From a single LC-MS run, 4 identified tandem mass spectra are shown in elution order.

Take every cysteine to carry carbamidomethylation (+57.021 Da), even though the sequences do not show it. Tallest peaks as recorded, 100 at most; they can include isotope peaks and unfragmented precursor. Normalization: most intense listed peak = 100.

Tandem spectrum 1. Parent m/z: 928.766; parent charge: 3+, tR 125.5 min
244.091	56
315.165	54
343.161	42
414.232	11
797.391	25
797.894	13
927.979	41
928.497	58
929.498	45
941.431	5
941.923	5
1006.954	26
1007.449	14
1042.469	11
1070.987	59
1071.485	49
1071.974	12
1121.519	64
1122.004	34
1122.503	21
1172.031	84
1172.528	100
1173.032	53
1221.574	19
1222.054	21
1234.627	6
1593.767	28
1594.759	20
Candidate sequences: {"AGDVVTTGAMCQPFDLHETGHQVSAR": "90%"}
Backbone bonds with an ion: 10 of 25 | Protein match: Hydratase/decarboxylase (PP_2652, Q88JJ7) | Measured neutral mass: 2783.276 Da
Peak identities: 1234.63 y11, 1593.77 y14, 797.39 y14^2, 941.43 y16^2, 1006.95 y17^2, 1042.47 y18^2, 1070.99 y19^2, 1121.52 y20^2, 1172.03 y21^2, 1221.57 y22^2, 244.09 b3, 343.16 b4, 315.17 a4, 797.89 y14^2 iso1, 1007.45 y17^2 iso1, 1071.49 y19^2 iso1, 1172.53 y21^2 iso1, 1173.03 y21^2 iso2, 1594.76 y14 iso1

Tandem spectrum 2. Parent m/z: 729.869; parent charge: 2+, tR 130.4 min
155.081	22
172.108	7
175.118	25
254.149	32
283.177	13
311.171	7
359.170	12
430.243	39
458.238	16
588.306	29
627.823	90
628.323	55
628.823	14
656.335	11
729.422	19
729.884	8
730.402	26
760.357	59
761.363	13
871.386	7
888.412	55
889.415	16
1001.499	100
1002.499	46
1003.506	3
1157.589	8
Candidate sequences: {"FGPGVLQGDGQLDR": "99%"}
Backbone bonds with an ion: 9 of 13 | Protein match: Dephospho-CoA kinase (coaE, Q88Q65) | Measured neutral mass: 1457.723 Da
Peak identities: 175.12 y1, 588.31 y5, 760.36 y7, 888.41 y8, 1001.50 y9, 1157.59 y11, 627.82 y12^2, 656.34 y13^2, 359.17 b4, 458.24 b5, 871.39 y8-NH3, 430.24 a5, 155.08 internal GP, 254.15 internal PGV, 311.17 internal GPGV, 628.32 y12^2 iso1, 628.82 y12^2 iso2, 761.36 y7 iso1, 889.42 y8 iso1, 1002.50 y9 iso1, 1003.51 y9 iso2

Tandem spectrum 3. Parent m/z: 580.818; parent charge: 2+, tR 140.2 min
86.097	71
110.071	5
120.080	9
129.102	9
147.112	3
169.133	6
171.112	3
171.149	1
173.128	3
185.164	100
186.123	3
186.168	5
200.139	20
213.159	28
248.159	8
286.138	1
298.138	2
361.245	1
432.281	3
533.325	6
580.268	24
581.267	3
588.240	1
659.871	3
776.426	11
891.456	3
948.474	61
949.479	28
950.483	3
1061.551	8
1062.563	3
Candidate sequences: {"VLGDGWTAITK": "99%"}
Backbone bonds with an ion: 9 of 10 | Protein match: Methionine aminopeptidase (map, Q88MI1) | Measured neutral mass: 1159.621 Da
Peak identities: 147.11 y1, 248.16 y2, 361.25 y3, 432.28 y4, 533.33 y5, 776.43 y7, 891.46 y8, 948.47 y9, 1061.55 y10, 213.16 b2, 129.10 y1-H2O, 185.16 a2, 171.11 internal LG, 286.14 internal LGD, 86.10 imm L/I, 186.17 a2 iso1, 949.48 y9 iso1, 950.48 y9 iso2, 1062.56 y10 iso1

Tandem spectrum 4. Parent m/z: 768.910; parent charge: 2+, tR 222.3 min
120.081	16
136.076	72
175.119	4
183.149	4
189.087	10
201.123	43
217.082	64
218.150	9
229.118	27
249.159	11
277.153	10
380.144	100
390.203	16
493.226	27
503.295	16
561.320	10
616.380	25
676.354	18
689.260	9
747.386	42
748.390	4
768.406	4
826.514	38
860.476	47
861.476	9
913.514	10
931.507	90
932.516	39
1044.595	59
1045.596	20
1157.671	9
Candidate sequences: {"SEYLLALADTLEAK": "99%"}
Backbone bonds with an ion: 9 of 13 | Protein match: NAD+-dependent succinate semialdehyde dehydrogenase (sad-II, Q88I50) | Measured neutral mass: 1535.805 Da
Peak identities: 218.15 y2, 561.32 y5, 676.35 y6, 747.39 y7, 860.48 y8, 931.51 y9, 1044.60 y10, 1157.67 y11, 217.08 b2, 380.14 b3, 493.23 b4, 201.12 y2-NH3, 913.51 y9-H2O, 189.09 a2, 249.16 internal YL-CO, 277.15 internal YL, 136.08 imm Y, 748.39 y7 iso1, 861.48 y8 iso1, 932.52 y9 iso1, 1045.60 y10 iso1

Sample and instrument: Organism(s): Pseudomonas putida KT2440. Conditions of this sample: strain: PaW85 (KT2440 isogenic); material: whole cells; genotype: rluA deletion; medium: M9 glucose + casamino acids; time: mid-log phase. Protein digestion was performed with trypsin. Data acquired on LTQ Orbitrap XL.